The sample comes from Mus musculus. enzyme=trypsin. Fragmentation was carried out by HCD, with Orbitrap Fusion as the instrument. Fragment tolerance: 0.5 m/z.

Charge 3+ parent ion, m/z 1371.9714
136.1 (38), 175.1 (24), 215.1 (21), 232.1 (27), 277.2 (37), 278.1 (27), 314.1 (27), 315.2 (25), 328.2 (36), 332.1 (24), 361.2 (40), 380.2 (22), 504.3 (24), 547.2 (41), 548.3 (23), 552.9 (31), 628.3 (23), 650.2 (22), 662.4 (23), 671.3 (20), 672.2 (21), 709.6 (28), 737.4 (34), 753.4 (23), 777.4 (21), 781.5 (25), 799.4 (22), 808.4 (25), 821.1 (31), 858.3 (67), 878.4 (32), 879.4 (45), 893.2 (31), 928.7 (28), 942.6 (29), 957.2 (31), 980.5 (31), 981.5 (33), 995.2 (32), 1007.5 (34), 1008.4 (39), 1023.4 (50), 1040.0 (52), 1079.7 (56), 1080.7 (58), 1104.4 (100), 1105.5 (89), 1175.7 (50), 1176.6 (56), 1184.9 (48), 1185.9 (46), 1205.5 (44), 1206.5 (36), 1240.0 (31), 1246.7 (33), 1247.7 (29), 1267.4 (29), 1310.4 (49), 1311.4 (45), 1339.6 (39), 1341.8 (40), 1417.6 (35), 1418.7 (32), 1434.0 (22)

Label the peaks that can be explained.
175.1 -> y1, 232.1 -> y2, 361.2 -> y3, 547.2 -> y5, 662.4 -> y6, 777.4 -> y7, 878.4 -> y8, 1007.5 -> y9, 504.3 -> y9++, 1104.4 -> y10, 552.9 -> y10++, 1205.5 -> y11, 1417.6 -> y13, 709.6 -> y13++, 277.2 -> b2, 1246.7 -> b11, 672.2 -> b12++, 1023.4 -> b18++, 1079.7 -> b19++, 215.1 -> y2-NH3, 136.1 -> Y immonium, 1105.5 -> y10 13C, 1206.5 -> y11 13C, 1247.7 -> b11 13C, 1418.7 -> y13 13C

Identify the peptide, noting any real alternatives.
YIVSQLGLTRDPLEEMAQLSSYDSPDTPETDDSVEGR 0.99

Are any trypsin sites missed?
Missed after R10; count 1.

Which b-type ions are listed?
b2, b11, b12, b18 and b19.

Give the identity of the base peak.
The ion y10 accounts for m/z 1104.4: the last 10 residues (PETDDSVEGR), charge 1+.

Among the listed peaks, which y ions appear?
y1, y2, y3, y5, y6, y7, y8, y9, y10, y11 and y13.